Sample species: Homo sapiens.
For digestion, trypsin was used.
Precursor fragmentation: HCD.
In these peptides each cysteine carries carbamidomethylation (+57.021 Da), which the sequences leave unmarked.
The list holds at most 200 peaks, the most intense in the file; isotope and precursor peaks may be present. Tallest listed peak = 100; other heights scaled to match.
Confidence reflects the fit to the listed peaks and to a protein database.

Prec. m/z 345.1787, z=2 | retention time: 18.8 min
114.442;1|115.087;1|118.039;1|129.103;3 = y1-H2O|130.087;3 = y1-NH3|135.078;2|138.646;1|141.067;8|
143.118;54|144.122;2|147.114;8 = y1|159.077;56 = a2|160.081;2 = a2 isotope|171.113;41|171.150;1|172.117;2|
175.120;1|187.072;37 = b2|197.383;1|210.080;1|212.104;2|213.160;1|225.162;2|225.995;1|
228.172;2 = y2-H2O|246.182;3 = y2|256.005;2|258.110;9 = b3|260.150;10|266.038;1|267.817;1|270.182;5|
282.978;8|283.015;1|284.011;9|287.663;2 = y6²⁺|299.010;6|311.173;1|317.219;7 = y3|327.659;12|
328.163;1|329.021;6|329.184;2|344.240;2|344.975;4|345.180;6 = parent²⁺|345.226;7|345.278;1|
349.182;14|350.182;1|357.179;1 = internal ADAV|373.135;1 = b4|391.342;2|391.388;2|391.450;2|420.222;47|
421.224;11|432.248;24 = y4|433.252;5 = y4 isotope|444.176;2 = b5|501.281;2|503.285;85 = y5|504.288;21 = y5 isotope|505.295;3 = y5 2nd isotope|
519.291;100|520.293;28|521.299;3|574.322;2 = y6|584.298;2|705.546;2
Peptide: DAADAVK, probability 99%
Modifications: none | Chemical formula: C28H48N8O12 | Theoretical neutral mass: 688.3392 Da | Share of listed intensity explained: 40% | Protein's organism: Homo sapiens | Order not shown by the fragments: none